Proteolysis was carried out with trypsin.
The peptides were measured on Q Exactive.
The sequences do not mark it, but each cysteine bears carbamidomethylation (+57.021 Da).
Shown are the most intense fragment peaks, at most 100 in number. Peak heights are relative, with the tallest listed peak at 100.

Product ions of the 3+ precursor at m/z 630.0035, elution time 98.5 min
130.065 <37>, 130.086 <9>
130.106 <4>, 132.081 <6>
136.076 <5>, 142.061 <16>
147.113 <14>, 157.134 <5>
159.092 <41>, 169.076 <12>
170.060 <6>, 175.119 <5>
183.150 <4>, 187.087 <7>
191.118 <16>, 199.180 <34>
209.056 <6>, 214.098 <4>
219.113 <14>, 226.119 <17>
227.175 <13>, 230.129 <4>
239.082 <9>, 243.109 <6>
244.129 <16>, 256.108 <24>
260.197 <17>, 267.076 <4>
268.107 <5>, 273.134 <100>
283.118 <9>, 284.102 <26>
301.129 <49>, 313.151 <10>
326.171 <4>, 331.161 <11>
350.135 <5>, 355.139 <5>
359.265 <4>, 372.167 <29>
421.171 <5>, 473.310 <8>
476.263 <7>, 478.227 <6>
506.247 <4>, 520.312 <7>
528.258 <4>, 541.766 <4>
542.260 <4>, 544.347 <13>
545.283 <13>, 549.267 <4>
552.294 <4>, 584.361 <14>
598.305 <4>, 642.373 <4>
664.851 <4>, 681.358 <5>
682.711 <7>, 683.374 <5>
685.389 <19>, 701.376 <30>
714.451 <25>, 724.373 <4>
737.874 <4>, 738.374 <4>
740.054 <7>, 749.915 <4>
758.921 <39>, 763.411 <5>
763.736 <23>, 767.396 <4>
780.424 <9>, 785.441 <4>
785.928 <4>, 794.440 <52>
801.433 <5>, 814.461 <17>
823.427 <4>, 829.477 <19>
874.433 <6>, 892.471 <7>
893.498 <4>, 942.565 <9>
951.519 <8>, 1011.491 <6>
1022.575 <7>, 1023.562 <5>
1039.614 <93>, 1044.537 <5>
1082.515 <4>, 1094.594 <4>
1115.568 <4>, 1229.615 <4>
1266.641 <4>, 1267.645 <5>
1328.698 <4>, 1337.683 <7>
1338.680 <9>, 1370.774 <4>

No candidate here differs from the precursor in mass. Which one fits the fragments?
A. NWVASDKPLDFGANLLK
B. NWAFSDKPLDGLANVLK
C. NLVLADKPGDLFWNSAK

B
Matching b and y ions: 4 for A, 16 for B and 2 for C.

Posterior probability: 99%
Peak assignments: [(130.086, "y1-NH3+"), (147.113, "y1+"), (159.092, "immonium W"), (191.118, "int AF-CO"), (219.113, "int AF"), (244.129, "int DK"), (260.197, "y2+"), (273.134, "a2+"), (283.118, "b2-H2O+"), (284.102, "b2-NH3+"), (301.129, "b2+"), (313.151, "int SDK-H2O"), (326.171, "int PLD"), (331.161, "int SDK"), (350.135, "int FSD"), (355.139, "b3-NH3+"), (359.265, "y3+"), (372.167, "b3+"), (421.171, "int AFSD"), (473.310, "y4+"), (478.227, "int FSDK"), (520.312, "y10++"), (544.347, "y5+"), (584.361, "y11++"), (685.389, "y13++"), (714.451, "y7+"), (749.915, "y14-H2O++"), (758.921, "y14++"), (785.441, "y15-H2O++"), (785.928, "y15-NH3++"), (794.440, "y15++"), (829.477, "y8+"), (942.565, "y9+"), (1039.614, "y10+")]